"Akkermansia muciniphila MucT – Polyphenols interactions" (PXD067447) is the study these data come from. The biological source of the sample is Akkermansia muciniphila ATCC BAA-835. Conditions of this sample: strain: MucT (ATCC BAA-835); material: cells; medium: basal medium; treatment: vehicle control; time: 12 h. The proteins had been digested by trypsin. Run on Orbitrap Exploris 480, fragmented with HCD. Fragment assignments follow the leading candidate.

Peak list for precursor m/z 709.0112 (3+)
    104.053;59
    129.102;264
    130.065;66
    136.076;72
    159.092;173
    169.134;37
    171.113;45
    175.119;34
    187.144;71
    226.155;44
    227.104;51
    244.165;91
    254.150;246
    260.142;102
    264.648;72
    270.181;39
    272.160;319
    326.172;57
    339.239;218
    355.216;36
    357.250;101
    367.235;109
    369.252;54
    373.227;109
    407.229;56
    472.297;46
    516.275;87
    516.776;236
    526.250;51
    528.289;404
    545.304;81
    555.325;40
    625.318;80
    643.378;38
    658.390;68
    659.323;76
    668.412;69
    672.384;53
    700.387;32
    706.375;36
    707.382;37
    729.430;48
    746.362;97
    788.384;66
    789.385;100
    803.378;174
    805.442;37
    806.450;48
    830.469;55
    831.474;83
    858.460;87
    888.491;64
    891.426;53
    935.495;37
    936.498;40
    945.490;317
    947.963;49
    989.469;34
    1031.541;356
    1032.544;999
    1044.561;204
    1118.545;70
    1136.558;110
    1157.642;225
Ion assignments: 104.053 = immonium M | 136.076 = immonium Y | 159.092 = immonium W | 175.119 = y1 | 264.648 = y5^2 | 326.172 = b3-H2O | 528.289 = y5 | 659.323 = y6 | 746.362 = y7 | 788.384 = y14-H2O^2 | 803.378 = y8 | 891.426 = y16^2 | 947.963 = y17^2 | 989.469 = y9 | 1118.545 = b10-H2O | 1136.558 = b10
Shortlist:
#1 ETLTSRVYADWGSMPANAR (confidence 90%)
Molecular formula: C91H141N27O30S; Precursor error: +2.8 ppm; Backbone bonds with an ion: 8 of 18; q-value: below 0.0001; Source protein: Uncharacterized protein (Amuc_1656, B2UM31); Residues whose order the peaks leave open: E1-T2, T4-D10, P15-A18
Further peaks fit a co-eluting peptide: LGTIPEVAEVYPK (2+), giving 171.113 = b2 | 244.165 = y2 | 272.160 = b3 | 407.229 = y3 | 706.375 = y6 | 805.442 = y7 | 1031.541 = y9